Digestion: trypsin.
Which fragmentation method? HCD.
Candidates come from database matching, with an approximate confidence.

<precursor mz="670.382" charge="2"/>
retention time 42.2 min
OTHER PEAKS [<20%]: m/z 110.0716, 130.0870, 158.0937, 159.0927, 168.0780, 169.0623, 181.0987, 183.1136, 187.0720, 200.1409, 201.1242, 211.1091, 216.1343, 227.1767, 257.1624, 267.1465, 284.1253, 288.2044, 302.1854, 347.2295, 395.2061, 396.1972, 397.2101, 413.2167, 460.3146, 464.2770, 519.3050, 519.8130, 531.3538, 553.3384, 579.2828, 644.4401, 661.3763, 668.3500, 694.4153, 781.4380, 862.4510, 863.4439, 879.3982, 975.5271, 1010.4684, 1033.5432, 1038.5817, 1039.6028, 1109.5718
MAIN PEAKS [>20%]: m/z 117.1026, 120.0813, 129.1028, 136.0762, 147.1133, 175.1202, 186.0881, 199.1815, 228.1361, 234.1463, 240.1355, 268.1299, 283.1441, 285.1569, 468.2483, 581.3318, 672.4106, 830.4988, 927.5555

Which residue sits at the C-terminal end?
Lysine, written K.

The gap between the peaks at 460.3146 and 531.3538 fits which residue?
Gap 71.0392: alanine (A), residue mass 71.0371.

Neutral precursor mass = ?
1338.749 Da, found by subtracting 1.00728 from the m/z and multiplying the difference by 2.

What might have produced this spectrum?
QGVQPGELAIISK - 99%

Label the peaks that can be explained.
{"y1-H2O": 129.1028, "y1-NH3": 130.0870, "y1": 147.1133, "a2": 158.0937, "b2-H2O": 168.0780, "b2-NH3": 169.0623, "internal IS-H2O": 183.1136, "b2": 186.0881, "internal GE": 187.0720, "internal II-CO": 199.1815, "internal VQ-CO": 200.1409, "internal IS": 201.1242, "y2-H2O": 216.1343, "internal II": 227.1767, "internal VQ": 228.1361, "y2": 234.1463, "a3": 257.1624, "b3-H2O": 267.1465, "b3-NH3": 268.1299, "internal PGE": 284.1253, "b3": 285.1569, "y3": 347.2295, "b4-H2O": 395.2061, "internal PGEL": 397.2101, "b4": 413.2167, "y4": 460.3146, "y9²⁺": 464.2770, "internal PGELA": 468.2483, "y10-H2O²⁺": 519.3050, "y5": 531.3538, "internal PGELAI": 581.3318, "y6": 644.4401, "parent-H2O²⁺": 661.3763, "y8": 830.4988, "b9-H2O": 862.4510, "y9": 927.5555, "b10-H2O": 975.5271, "y10-NH3": 1038.5817}

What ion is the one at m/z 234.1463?
For m/z 234.1463, the assignment is y2: the last 2 residues (SK), charge 1+.

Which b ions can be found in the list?
b2, b3 and b4.

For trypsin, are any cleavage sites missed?
No missed cleavages.